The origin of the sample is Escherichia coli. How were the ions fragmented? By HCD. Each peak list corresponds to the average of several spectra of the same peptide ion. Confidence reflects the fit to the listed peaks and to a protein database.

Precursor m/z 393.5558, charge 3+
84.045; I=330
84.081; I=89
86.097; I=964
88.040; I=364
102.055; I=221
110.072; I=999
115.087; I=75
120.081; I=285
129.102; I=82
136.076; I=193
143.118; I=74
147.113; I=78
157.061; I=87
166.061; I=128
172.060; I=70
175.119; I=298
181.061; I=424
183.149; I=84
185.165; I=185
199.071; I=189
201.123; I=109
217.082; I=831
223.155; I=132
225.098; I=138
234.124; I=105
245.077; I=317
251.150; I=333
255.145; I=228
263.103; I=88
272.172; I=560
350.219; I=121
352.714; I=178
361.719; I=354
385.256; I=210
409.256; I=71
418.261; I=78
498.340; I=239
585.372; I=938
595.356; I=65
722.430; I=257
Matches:
* DEVLHSLLPR (confidence 99%)
PTMs: none; Intensity explained: 78%; Protein match: Recombination-associated protein RdgC (rdgC, P36767); Position in protein: 109-118; Residues whose order the peaks leave open: D1-E2
Annotated peaks: 84.045 imm. E-H2O, 86.097 imm. L/I, 88.040 a(1), 102.055 imm. E, 110.072 imm. H, 175.119 y(1), 201.123 SL internal, 217.082 a(2), 223.155 LH-CO internal, 225.098 HS internal, 245.077 b(2), 251.150 LH internal, 255.145 y(2)-NH3, 272.172 y(2), 350.219 VLH internal, 352.714 y(6)-H2O^2+, 361.719 y(6)^2+, 385.256 y(3), 409.256 y(7)-H2O^2+, 418.261 y(7)^2+, 498.340 y(4), 585.372 y(5), 722.430 y(6)